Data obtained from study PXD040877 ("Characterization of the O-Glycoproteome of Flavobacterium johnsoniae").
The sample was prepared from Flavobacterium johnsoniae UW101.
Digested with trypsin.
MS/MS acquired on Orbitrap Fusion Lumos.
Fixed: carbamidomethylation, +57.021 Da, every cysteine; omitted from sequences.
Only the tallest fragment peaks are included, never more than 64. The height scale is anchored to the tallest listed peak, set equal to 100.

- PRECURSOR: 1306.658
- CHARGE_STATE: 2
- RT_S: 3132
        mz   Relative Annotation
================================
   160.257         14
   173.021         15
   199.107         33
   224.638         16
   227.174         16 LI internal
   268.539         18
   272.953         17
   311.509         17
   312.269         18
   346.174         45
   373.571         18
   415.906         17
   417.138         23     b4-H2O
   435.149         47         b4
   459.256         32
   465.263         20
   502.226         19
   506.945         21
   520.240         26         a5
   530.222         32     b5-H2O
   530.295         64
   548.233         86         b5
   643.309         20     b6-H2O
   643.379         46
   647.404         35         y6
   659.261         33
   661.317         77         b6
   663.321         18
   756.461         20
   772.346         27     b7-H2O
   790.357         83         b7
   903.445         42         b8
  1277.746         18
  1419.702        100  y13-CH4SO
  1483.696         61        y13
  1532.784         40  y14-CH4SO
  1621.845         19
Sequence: N[+0.9840]GFDLIEILLPSNM[+15.9949]EFDATTVKK
Estimated confidence: fairly confident
Not ruled out: nothing close
Calculated monoisotopic mass: 2611.3091 Da; Intensity explained: 57%; Protein: Xylose isomerase domain protein TIM barrel (Fjoh_4045, A5FCK9); Residues: 32-54; Protein's organism: Flavobacterium johnsoniae; Measured neutral mass: 2611.301 Da; Stretches of unproven order: N1-D4, P11-D17, A18-K23